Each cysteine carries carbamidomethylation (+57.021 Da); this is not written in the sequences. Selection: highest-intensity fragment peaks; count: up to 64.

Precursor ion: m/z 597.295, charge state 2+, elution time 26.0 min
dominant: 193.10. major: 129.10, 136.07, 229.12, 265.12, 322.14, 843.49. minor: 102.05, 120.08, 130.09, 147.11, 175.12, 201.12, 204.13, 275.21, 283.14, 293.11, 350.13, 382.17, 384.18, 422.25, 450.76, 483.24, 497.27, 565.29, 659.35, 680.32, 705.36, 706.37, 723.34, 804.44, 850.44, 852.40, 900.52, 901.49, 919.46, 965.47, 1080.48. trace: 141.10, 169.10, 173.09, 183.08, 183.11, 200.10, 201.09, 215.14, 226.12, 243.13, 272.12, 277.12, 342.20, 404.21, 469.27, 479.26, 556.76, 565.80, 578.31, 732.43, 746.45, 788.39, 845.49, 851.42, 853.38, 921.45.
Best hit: LDIEWM[Oxidation]DKK
Probability: 98%
Modified residues: oxidation on M6 | Formula: C53H84N12O17S | Calculated monoisotopic mass: 1192.5798 Da | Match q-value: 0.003 | From protein: Acetyl-coenzyme A synthetase (acsA, P39062) | Species: Bacillus subtilis | Precursor neutral mass: 1192.575 Da | Stretches of unproven order: W5-D7
Peaks accounted for: 102.05 = imm(E), 129.10 = y(1)-18, 130.09 = y(1)-17, 147.11 = y(1), 201.12 = a(2), 229.12 = b(2), 275.21 = y(2), 342.20 = b(3), 483.24 = y(7)^2+, 659.35 = y(5)-64, 723.34 = y(5), 788.39 = y(6)-64, 852.40 = y(6), 965.47 = y(7), 1080.48 = y(8)

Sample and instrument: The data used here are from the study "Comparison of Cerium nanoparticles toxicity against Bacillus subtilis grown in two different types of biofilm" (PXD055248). The sample was sourced from Bacillus subtilis. Sample conditions: strain: NCIB3610. Digestion: trypsin. Recorded on Q Exactive.